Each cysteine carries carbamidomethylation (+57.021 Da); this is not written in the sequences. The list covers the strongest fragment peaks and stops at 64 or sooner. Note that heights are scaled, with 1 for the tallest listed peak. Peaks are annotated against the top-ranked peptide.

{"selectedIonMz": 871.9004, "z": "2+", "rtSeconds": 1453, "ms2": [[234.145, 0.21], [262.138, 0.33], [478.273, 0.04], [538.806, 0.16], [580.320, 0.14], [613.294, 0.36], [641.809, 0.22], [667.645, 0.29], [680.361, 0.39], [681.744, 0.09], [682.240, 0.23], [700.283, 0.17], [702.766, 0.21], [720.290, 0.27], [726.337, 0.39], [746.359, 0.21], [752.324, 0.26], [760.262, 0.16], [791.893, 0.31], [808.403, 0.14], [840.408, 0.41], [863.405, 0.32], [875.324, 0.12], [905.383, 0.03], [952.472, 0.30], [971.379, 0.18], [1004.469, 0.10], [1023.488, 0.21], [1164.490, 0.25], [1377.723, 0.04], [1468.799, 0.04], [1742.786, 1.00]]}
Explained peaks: 234.145 y(2) +SK | 478.273 y(4) +LM | 680.361 y(6) +TT | 952.472 y(9) +NTG | 613.294 y(12)++ +SDA | 720.290 b(7) | 905.383 b(9) +AN | 1164.490 b(12) +TGT
Matches:
#1 LGAEM[+15.9949]SDANTGTTLMSK | 99%
Molecular formula: C69H119N19O29S2
Error: -0.0 ppm
Matched intensity: 25%
Cleavages seen: 8 of 16
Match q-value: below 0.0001
Source protein: Proton-dependent oligopeptide transporter, POT family (SAMN05444388_101520, A0A1M5GQG2)
Protein's organism: Flavobacterium johnsoniae
Observed mass: 1741.786 Da
Order taken from the database: L1-M5, S6-D7, T10-G11, L14-M15, S16-K17

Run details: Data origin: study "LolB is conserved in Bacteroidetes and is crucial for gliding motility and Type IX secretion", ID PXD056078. The sample originates from Flavobacterium johnsoniae. The peptides come from proteins digested with trypsin. Mass spectrometer: timsTOF Pro.